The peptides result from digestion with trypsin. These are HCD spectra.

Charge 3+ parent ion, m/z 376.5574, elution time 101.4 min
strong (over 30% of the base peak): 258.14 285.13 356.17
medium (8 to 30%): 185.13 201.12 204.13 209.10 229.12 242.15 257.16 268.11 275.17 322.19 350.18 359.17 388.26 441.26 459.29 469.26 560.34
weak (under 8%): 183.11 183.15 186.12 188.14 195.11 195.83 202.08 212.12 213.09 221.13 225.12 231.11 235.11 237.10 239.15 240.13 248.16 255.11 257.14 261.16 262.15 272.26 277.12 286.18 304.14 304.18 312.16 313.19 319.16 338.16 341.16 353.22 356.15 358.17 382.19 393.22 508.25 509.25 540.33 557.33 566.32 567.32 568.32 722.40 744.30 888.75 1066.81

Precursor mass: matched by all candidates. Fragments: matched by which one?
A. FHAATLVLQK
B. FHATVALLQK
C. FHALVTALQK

C, that is, FHALVTALQK. How many b and y ions match? 4 for A, 4 for B and 8 for C.

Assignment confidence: 0.99
Peak assignments: 183.11 (int VT-H2O) | 185.13 (int AL) | 201.12 (int VT) | 209.10 (int HA) | 242.15 (int LQ) | 257.14 (a2) | 257.16 (y2-H2O) | 258.14 (y2-NH3) | 275.17 (y2) | 285.13 (b2) | 286.18 (int TAL) | 313.19 (int ALQ) | 322.19 (int HAL) | 338.16 (b3-H2O) | 356.17 (b3) | 388.26 (y3) | 441.26 (a4) | 459.29 (y4) | 469.26 (b4) | 540.33 (a5) | 560.34 (y5) | 568.32 (b5) | 722.40 (b7-H2O)